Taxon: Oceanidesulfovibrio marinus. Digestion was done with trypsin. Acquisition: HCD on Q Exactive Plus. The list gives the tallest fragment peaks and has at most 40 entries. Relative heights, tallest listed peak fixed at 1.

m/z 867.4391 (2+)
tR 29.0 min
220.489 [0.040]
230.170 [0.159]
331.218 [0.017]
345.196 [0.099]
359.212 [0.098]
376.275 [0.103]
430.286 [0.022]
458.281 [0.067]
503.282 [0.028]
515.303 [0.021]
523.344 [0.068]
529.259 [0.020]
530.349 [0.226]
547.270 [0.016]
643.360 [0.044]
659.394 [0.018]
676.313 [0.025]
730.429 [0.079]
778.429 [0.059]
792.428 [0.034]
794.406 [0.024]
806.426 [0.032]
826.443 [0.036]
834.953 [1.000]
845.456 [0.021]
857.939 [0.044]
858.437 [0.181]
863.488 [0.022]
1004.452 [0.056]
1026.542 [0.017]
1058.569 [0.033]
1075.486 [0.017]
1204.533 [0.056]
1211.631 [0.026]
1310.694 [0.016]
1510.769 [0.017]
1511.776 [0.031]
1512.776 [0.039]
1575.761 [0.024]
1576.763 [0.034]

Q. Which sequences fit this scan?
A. (+229.16)-DW(+15.99)EGGVDAEPGK(+229.16)
Est. probability: 0.90

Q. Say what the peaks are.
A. intact tag (230.170) | b1 (345.196) | y1 (376.275) | b2-H2O (529.259) | y3 (530.349) | b2 (547.270) | y4 (659.394) | b3 (676.313) | y5 (730.429) | y6 (845.456) | prec-H2O^2 (858.437) | b7 (1004.452) | y9 (1058.569) | b8 (1075.486) | b9 (1204.533)

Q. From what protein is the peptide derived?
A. Phosphoglycerate kinase (pgk, A0A6P1ZLI5), residues 94 to 105.

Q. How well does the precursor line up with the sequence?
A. The expected m/z is 867.4410, making the error -2.1 ppm.

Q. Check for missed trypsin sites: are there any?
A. Zero missed sites.